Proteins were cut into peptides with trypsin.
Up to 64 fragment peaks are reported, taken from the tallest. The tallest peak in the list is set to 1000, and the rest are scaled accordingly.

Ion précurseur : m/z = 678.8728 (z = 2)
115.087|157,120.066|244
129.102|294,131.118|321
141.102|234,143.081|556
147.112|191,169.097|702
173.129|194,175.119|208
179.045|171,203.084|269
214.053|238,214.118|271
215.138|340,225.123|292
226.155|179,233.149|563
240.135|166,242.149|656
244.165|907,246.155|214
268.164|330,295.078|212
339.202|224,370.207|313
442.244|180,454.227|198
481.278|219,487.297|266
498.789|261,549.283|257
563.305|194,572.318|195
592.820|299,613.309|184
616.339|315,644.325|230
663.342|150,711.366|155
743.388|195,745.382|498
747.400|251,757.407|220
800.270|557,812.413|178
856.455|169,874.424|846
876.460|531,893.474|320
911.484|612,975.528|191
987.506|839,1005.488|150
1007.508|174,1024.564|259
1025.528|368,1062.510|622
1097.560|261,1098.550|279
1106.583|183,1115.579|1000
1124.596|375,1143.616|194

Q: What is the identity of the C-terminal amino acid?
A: T = threonine.

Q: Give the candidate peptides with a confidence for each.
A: AAAPAVADKETVLT
Certainty: confident, 99%
Other contenders: nothing close

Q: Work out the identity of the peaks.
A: int AVA 242.15, y2 233.15, b2 143.08, y8 876.46, b12 1124.60, b11 1025.53, y2-H2O 215.14, int PAV 268.16, b3 214.12, y1 120.07, int APAV 339.20, b6 481.28, b10-NH3 2+ 454.23, y11 2+ 572.32, y11-H2O 2+ 563.31, y11 1143.62, y9 975.53, b12-H2O 1106.58, b11-H2O 1007.51, int AAP 240.14, a2 115.09